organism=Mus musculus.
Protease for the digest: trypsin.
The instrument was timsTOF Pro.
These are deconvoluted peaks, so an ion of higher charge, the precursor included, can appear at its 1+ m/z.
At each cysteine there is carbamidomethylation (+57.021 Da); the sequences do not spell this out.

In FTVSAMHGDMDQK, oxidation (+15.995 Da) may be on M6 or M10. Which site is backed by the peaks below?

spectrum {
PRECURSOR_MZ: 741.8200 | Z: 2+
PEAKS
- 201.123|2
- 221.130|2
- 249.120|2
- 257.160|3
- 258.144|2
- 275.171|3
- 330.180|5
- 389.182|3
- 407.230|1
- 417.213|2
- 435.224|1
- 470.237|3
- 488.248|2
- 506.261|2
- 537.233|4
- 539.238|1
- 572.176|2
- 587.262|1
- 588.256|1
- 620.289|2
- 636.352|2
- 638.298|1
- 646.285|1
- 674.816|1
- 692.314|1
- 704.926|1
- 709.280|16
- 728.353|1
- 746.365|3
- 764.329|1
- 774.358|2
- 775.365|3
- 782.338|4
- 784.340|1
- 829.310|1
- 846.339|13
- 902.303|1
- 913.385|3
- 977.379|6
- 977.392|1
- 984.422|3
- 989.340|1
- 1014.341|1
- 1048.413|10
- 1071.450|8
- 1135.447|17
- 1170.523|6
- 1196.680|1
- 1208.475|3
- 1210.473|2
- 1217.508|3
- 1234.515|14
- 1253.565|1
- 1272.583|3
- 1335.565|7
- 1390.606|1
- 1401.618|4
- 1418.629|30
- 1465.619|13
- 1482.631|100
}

Supporting ion data: y4 at 537.233, y6 at 709.280 and y7 at 846.339. Fit: M10, not M6. FTVSAMHGDM(+15.99)DQK, modified at M10.

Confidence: 99%
Annotated peaks: 1482.631 = p | 1135.447 = y10 | 709.280 = y6 | 1234.515 = y11 | 846.339 = y7 | 1048.413 = y9 | 1071.450 = y10-CH4SO | 1335.565 = y12 | 1170.523 = y11-CH4SO | 977.379 = y8 | 330.180 = b3-H2O | 782.338 = y7-CH4SO | 537.233 = y4 | 275.171 = y2 | 389.182 = int VSAM | 984.422 = y9-CH4SO | 1208.475 = b11 | 746.365 = a7 | 913.385 = y8-CH4SO | 257.160 = y2-H2O | 488.248 = b5-H2O | 417.213 = b4-H2O | 774.358 = b7 | 506.261 = b5 | 258.144 = y2-NH3 | 249.120 = b2 | 221.130 = a2 | 435.224 = b4 | 407.230 = a4 | 829.310 = y7-NH3